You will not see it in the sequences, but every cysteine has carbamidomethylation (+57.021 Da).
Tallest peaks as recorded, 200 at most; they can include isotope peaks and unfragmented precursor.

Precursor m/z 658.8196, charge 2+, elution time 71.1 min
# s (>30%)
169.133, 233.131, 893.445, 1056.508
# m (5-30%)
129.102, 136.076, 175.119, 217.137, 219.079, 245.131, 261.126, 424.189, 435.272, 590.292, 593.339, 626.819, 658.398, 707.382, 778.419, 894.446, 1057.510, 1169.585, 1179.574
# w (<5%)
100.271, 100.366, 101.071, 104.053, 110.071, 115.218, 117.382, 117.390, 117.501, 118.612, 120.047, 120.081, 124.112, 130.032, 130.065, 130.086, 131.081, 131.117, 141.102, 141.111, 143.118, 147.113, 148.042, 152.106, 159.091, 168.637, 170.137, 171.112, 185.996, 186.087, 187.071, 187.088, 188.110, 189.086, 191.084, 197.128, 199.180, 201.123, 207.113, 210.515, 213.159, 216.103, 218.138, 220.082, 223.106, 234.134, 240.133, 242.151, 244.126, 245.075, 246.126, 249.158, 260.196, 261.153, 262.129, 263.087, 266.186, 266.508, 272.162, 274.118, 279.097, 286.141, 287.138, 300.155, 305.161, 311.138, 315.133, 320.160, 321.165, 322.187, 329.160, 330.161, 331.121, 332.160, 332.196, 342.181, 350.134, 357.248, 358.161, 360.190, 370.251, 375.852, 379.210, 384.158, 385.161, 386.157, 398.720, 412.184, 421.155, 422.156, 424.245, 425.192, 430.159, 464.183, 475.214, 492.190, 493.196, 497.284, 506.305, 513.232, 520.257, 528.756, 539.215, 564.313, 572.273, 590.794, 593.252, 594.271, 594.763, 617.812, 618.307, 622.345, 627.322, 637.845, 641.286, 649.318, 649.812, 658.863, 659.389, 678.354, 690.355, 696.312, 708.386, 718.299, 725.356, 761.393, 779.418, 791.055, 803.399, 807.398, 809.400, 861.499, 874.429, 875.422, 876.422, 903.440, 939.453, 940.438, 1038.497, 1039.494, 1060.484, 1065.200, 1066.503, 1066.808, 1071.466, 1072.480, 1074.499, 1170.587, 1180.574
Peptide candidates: {"M[Oxidation]IYDANSALFR": 0.99}
Molecular formula: C58H89N15O18S
Theoretical neutral mass: 1315.6231 Da
Precursor error: +1.2 ppm
Share of listed intensity explained: 62%
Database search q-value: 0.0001
Precursor neutral mass: 1315.625 Da
Stretches of unproven order: none
Matched peaks: 104.053 [imm M]; 120.047 [a1]; 120.081 [imm F]; 136.076 [imm Y]; 175.119 [y1]; 186.087 [AN internal]; 187.071 [DA internal]; 197.128 [b2-CH4SO]; 233.131 [a2]; 234.134 [a2 iso1]; 261.126 [b2]; 262.129 [b2 iso1]; 272.162 [SAL internal]; 279.097 [YD internal]; 305.161 [y2-NH3]; 322.187 [y2]; 332.196 [ALF internal]; 350.134 [YDA internal]; 360.190 [b3-CH4SO]; 424.189 [b3]; 425.192 [b3 iso1]; 435.272 [y3]; 475.214 [b4-CH4SO]; 506.305 [y4]; 528.756 [y9 2+]; 539.215 [b4]; 593.339 [y5]; 626.819 [prec-CH4SO 2+]; 627.322 [prec-CH4SO 2+ iso1]; 649.812 [prec-H2O 2+]; 690.355 [y6-NH3]; 707.382 [y6]; 708.386 [y6 iso1]; 761.393 [y7-NH3]; 778.419 [y7]; 779.418 [y7 iso1]; 876.422 [y8-NH3]; 893.445 [y8]; 894.446 [y8 iso1]; 1038.497 [y9-H2O]; 1056.508 [y9]; 1057.510 [y9 iso1]; 1169.585 [y10]; 1170.587 [y10 iso1]

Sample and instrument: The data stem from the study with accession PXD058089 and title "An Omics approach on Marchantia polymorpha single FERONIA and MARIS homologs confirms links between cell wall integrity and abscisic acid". The sample derives from Marchantia polymorpha. Proteins were proteolysed with trypsin. Run on Q Exactive Plus, fragmented with HCD.